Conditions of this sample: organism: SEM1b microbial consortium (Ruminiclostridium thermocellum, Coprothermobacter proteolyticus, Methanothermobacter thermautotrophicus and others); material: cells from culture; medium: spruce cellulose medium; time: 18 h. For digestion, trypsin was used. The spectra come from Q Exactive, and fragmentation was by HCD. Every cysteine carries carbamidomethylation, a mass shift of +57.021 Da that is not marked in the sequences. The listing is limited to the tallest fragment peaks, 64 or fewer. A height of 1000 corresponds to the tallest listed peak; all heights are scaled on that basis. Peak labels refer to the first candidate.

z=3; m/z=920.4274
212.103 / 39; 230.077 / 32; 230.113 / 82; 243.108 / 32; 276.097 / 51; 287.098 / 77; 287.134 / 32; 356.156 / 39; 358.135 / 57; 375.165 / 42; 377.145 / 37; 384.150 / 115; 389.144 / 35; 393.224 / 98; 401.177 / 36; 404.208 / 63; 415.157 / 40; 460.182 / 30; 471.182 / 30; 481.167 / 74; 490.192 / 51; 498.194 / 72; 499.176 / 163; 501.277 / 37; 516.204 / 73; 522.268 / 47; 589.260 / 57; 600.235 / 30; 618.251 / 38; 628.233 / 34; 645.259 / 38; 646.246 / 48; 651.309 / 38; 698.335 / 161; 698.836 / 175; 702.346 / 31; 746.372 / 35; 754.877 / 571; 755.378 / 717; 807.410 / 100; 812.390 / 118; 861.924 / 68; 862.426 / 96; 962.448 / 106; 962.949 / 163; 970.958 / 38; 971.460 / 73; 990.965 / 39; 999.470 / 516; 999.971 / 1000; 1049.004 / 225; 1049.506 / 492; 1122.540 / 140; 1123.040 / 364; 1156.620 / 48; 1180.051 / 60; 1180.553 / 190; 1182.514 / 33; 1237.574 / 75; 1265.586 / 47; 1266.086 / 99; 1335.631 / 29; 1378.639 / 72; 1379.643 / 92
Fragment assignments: 212.10 = b3-H2O, 230.08 = internal ND, 230.11 = b3, 243.11 = internal AGN, 276.10 = internal GW[Dioxidation], 287.10 = internal GND, 287.13 = b4, 358.14 = internal AGND, 375.17 = internal VGW[Dioxidation], 377.15 = internal NDF, 384.15 = b5-NH3, 393.22 = y3, 401.18 = b5, 404.21 = y6++, 490.19 = internal GW[Dioxidation]VD, 498.19 = b6-H2O, 499.18 = b6-NH3, 516.20 = b6, 522.27 = y4, 589.26 = internal PVNYD, 645.26 = b7-H2O, 646.25 = b7-NH3, 651.31 = y5, 698.34 = y11++, 698.84 = y11++ iso1, 754.88 = y12++, 755.38 = y12++ iso1, 807.41 = y6, 812.39 = y13++, 861.92 = y14++, 862.43 = y14++ iso1, 962.45 = y15-NH3++, 962.95 = y15-NH3++ iso1, 970.96 = y15++, 971.46 = y15++ iso1, 990.97 = y16-NH3++, 999.47 = y16++, 999.97 = y16++ iso1, 1049.00 = y17++, 1049.51 = y17++ iso1, 1122.54 = y18++, 1123.04 = y18++ iso1, 1180.05 = y19++, 1182.51 = y9-NH3, 1265.59 = y21++, 1266.09 = y21++ iso1, 1378.64 = y11-NH3, 1379.64 = y11-NH3 iso1
Best hit: TGAGNDFVGW[Dioxidation]VDLPVNYDREEFAR - 90%
Mass error: -0.7 ppm; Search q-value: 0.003; Precursor neutral mass: 2758.260 Da